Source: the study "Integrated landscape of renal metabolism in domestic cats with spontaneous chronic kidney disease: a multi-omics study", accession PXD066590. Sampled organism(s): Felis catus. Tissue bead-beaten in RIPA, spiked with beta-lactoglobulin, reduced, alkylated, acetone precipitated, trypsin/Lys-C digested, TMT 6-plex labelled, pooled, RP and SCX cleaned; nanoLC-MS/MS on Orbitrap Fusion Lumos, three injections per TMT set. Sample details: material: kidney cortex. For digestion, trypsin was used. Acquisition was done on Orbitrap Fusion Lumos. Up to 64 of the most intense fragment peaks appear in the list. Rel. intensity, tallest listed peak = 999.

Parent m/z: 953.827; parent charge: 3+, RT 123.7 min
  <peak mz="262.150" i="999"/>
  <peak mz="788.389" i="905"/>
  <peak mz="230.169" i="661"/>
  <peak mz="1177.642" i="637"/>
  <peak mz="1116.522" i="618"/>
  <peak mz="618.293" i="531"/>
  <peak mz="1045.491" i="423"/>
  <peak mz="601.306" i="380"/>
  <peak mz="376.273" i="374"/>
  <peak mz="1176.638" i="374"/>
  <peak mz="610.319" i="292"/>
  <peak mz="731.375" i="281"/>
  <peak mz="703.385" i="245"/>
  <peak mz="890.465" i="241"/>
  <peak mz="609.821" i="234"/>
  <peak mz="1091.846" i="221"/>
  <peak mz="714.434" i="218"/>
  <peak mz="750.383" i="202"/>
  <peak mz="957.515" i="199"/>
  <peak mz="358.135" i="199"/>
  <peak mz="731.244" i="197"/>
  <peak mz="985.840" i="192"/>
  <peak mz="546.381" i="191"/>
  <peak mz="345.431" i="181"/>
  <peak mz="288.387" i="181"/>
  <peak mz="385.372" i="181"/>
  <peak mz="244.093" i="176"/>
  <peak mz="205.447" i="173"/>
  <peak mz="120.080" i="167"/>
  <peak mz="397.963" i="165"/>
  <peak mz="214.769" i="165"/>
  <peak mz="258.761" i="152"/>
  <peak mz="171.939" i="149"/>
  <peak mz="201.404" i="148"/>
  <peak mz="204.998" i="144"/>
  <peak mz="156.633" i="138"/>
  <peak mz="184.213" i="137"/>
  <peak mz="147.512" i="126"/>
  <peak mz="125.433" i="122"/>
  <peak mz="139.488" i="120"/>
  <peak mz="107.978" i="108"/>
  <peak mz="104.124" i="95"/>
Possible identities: {"QK(+229.16)EVNENFAIDLIAEQPVSGADSR": "90%"}
PTMs: a TMT 6/10/11-plex tag on K2
Chemical formula: C120[13C]4H200N33[15N]O43
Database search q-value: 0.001
Protein: NADH dehydrogenase [ubiquinone] iron-sulfur protein 6, mitochondrial (NDUFS6, A0ABI7VNU6)
Measured neutral mass: 2858.459 Da
Interpreted peaks: 262.150 (y2); 788.389 (y8); 230.169 (tag ion); 1116.522 (y11); 1045.491 (y10); 601.306 (b8-NH3²⁺); 610.319 (b8²⁺ isotope); 609.821 (b8²⁺); 714.434 (b4); 750.383 (b11-H2O²⁺); 957.515 (b6); 358.135 (int NEN); 244.093 (int GAD); 120.080 (immonium F)